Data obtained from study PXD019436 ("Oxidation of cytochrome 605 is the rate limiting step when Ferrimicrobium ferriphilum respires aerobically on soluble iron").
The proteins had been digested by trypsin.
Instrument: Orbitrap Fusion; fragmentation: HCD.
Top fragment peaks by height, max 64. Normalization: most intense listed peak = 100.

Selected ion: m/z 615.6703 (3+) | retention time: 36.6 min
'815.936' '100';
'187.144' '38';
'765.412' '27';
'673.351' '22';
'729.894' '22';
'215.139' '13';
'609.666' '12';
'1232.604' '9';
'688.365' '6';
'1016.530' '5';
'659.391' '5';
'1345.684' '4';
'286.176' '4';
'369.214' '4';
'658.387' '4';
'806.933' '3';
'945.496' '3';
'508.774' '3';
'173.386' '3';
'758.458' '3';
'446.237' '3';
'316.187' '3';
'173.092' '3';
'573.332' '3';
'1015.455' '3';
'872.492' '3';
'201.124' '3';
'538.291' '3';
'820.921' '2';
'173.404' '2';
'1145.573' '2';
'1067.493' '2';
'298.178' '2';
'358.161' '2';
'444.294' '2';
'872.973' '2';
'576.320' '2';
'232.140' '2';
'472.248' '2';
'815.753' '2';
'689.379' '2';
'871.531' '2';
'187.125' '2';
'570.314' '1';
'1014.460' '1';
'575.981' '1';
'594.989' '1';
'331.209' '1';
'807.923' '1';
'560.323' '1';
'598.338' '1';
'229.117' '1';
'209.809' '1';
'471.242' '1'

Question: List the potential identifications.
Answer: TLTALLSEAEKDEIVGR
Match probability: 99%

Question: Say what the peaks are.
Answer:
232.14 y2 +GR
331.21 y3 +V
444.29 y4 +I
573.33 y5 +E
688.37 y6 +D
945.50 y8 +EK
1016.53 y9 +A
508.77 y9 2+
1145.57 y10 +E
1232.60 y11 +S
1345.68 y12 +L
673.35 y12 2+
729.89 y13 2+ +L
765.41 y14 2+ +A
815.94 y15 2+ +T
872.49 y16 2+ +L
215.14 b2 +TL
316.19 b3 +T
806.93 y15-H2O 2+
298.18 b3-H2O
369.21 b4-H2O
570.31 b11-H2O 2+
187.14 a2
609.67 parent-H2O 3+
173.09 internal TA
201.12 internal LS
286.18 internal LTA
358.16 internal DEI